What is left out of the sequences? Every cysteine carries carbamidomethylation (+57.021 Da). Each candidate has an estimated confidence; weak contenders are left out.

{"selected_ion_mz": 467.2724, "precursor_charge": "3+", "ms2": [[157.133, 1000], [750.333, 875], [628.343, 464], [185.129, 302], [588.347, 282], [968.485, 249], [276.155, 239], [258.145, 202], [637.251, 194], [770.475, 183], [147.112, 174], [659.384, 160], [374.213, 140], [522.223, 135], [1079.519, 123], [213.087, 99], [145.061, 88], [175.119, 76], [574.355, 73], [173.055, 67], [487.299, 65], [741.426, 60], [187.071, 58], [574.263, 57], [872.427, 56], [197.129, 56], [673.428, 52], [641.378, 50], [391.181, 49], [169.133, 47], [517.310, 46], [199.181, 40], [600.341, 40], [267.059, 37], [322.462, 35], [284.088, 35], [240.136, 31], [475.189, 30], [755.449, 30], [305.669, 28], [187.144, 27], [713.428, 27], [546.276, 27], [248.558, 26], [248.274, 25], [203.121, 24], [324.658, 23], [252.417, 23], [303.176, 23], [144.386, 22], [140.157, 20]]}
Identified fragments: 175.12 [y1] | 303.18 [y2] | 374.21 [y3] | 487.30 [y4] | 588.35 [y5] | 659.38 [y6] | 628.34 [b5] | 741.43 [b6] | 641.38 [y6-H2O] | 755.45 [y7-NH3] | 305.67 [b5-H2O²⁺] | 713.43 [a6]
Proposed peptides:
1. RIETQIATLAQR	high
PTMs: none
Formula: C59H106N20O19
Monoisotopic mass: 1398.7943 Da
Precursor error: +0.8 ppm
Intensity explained: 22%
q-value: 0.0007
Organism: Caenorhabditis elegans
Residues the ladder does not order: R1-Q5

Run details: Source organism: Caenorhabditis elegans. Recorded for this sample: material: whole worm lysate, RNA bait pulldown; time: gravid adult; medium: NGM plates with E. coli HB101. The digest was prepared with trypsin. MS/MS acquired on Q Exactive. Fragment peaks have been charge-reduced to 1+ wherever their charge could be determined.